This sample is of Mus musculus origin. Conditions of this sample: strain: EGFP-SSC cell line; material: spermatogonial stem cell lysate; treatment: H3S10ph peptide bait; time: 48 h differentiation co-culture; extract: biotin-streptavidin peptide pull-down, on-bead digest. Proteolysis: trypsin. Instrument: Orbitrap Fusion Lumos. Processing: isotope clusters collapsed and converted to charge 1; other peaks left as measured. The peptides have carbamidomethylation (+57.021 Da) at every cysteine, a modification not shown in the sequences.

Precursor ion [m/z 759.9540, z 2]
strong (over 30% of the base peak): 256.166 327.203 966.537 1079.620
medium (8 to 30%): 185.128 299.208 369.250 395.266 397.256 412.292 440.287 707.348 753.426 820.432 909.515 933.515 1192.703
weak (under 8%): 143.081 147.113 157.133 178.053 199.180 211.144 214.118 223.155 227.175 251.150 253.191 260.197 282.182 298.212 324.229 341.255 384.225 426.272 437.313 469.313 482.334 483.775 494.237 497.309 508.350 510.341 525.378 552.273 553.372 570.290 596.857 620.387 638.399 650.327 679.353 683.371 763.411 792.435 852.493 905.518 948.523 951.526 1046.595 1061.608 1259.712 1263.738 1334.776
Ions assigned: {"147.11": "y1", "260.20": "y2", "397.26": "y3", "510.34": "y4", "638.40": "y5", "753.43": "y6", "852.49": "y7", "909.52": "y8", "966.54": "y9", "483.78": "y9^2", "1079.62": "y10", "1192.70": "y11", "596.86": "y11^2", "1263.74": "y12", "1334.78": "y13", "185.13": "b2", "256.17": "b3", "327.20": "b4", "440.29": "b5", "553.37": "b6", "1259.71": "b13", "948.52": "y9-H2O", "1061.61": "y10-H2O", "157.13": "a2", "299.21": "a4", "412.29": "a5", "525.38": "a6", "143.08": "AA internal", "199.18": "IL-CO internal", "214.12": "AAA internal", "223.16": "IH-CO internal", "227.18": "IL internal", "251.15": "IH internal", "298.21": "AIL internal", "369.25": "AAIL internal", "494.24": "DQIH internal"}
Possible peptides:
1. LAAAILGGVDQIHIK - confident, 99%
PTMs: none
Chemical formula: C69H119N19O19
Monoisotopic mass: 1517.8930 Da
Error: +0.3 ppm
Matched intensity: 82%
Measured neutral mass: 1517.893 Da
Order not fixed by the main ion series: L1-A2